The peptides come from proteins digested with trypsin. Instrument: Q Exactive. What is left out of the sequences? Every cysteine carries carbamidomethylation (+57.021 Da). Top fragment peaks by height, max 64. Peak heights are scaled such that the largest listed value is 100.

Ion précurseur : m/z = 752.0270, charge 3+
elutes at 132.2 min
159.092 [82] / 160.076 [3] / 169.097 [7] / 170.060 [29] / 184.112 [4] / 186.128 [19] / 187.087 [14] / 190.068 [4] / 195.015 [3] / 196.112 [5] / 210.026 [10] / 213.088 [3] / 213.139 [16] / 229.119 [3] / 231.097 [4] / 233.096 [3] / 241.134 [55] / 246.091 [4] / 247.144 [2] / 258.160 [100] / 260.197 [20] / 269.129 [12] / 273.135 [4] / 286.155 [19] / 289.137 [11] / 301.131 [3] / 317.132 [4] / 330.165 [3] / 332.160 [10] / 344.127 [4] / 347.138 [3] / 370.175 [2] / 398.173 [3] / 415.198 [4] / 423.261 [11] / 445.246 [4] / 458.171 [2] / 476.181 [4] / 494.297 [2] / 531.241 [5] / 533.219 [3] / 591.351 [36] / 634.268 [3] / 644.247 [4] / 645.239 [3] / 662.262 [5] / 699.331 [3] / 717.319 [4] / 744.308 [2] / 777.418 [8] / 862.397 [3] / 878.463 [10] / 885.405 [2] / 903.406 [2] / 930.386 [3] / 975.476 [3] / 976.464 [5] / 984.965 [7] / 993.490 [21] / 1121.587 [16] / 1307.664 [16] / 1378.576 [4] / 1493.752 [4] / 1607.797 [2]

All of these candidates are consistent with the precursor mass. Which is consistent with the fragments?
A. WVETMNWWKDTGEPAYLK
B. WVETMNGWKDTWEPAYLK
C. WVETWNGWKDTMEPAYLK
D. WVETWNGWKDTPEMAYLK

A
How many b and y ions match? 14 for A, 9 for B, 7 for C and 6 for D.

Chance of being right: 0.99
Fragment ions: {"159.092": "immonium W", "169.097": "internal-PA", "213.088": "internal-ET-H2O", "229.119": "internal-VE", "231.097": "internal-ET", "233.096": "internal-TM", "246.091": "internal-MN", "258.160": "a2", "260.197": "y2", "273.135": "internal-NW-CO", "286.155": "b2", "301.131": "internal-NW", "330.165": "internal-VET", "332.160": "internal-PAY", "347.138": "internal-TMN", "415.198": "b3", "423.261": "y3", "445.246": "internal-PAYL", "476.181": "internal-ETMN", "494.297": "y4", "533.219": "internal-TMNW", "591.351": "y5", "744.308": "b6-NH3", "777.418": "y7", "878.463": "y8", "930.386": "b7-NH3", "975.476": "y9-H2O", "976.464": "y9-NH3", "984.965": "y16++", "993.490": "y9", "1121.587": "y10", "1307.664": "y11", "1493.752": "y12", "1607.797": "y13"}